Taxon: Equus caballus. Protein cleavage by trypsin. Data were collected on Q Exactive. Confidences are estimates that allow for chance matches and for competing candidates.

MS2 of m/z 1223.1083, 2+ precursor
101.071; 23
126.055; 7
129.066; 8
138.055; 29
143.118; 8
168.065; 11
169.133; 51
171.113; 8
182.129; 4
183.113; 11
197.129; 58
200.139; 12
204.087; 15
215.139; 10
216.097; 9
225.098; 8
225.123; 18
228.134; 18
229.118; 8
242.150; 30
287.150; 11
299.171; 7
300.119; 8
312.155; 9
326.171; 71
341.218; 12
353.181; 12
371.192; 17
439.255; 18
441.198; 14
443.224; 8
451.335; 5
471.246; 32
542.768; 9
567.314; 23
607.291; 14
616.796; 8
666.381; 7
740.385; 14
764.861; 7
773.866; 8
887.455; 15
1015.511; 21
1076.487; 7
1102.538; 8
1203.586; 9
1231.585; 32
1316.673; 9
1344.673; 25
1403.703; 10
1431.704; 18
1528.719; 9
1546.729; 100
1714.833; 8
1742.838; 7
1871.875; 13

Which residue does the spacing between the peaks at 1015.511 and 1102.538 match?
The spacing of 87.027 matches serine (S), whose residue mass is 87.032.

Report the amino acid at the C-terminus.
S, that is, serine.

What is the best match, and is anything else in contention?
1. [Carbamidomethyl]-AWRPTAFQSELSDPVELQVAGS [90%]

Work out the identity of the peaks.
a1 101.071; b1 129.066; y3-H2O 216.097; int VAG 228.134; a2 287.150; int QVA 299.171; int SDP 300.119; int DPV 312.155; int PVE 326.171; int LQV 341.218; int ELQ-H2O 353.181; int ELQ 371.192; int PVEL 439.255; int DPVE 441.198; y5-H2O 443.224; b3 471.246; int PVELQ 567.314; int PVELQV 666.381; b6 740.385; b13-H2O++ 764.861; b13++ 773.866; b7 887.455; b8 1015.511; b9 1102.538; a10 1203.586; b10 1231.585; a11 1316.673; b11 1344.673; a12 1403.703; b12 1431.704; b13-H2O 1528.719; b13 1546.729; b15 1742.838; b16 1871.875